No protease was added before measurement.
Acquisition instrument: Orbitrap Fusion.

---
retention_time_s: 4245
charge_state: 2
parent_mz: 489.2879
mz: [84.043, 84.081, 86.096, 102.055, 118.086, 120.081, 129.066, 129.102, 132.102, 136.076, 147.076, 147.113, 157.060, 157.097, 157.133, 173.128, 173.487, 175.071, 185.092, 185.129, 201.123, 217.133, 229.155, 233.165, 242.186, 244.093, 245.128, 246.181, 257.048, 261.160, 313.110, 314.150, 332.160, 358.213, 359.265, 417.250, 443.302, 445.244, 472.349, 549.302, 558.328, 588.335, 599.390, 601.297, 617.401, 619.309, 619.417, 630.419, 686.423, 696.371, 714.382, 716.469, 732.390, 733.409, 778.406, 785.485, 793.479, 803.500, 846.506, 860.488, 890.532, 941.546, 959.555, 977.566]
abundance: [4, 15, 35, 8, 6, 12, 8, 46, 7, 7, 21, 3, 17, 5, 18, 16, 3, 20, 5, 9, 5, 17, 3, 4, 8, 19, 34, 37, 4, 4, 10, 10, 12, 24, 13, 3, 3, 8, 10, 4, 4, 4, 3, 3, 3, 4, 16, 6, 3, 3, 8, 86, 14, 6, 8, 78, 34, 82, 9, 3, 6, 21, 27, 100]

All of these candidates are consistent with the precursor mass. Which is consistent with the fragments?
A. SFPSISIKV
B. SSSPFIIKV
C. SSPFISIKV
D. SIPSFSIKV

Choice B (SSSPFIIKV).

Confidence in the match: near certain
Explained peaks: y_1 at 118.09, y_2 at 246.18, y_3 at 359.27, y_4 at 472.35, y_5 at 619.42, y_6 at 716.47, y_7 at 803.50, y_8 at 890.53, b_2 at 175.07, b_6 at 619.31, b_7 at 732.39, b_8 at 860.49, y_2-NH3 at 229.16, y_7-H2O at 785.49, b_2-H2O at 157.06, b_3-H2O at 244.09, b_6-H2O at 601.30, b_7-H2O at 714.38, a_2 at 147.08, precursor at 977.57, internal SP-CO at 157.10, internal SP at 185.09, internal PF-CO at 217.13, internal FI-CO at 233.17, internal IK at 242.19, internal PF at 245.13, internal FI at 261.16, internal SPF-H2O at 314.15, internal SPF at 332.16, internal PFI at 358.21, internal SPFI at 445.24, internal PFIIK at 599.39, immonium K-NH3 at 84.08, immonium L/I at 86.10, immonium F at 120.08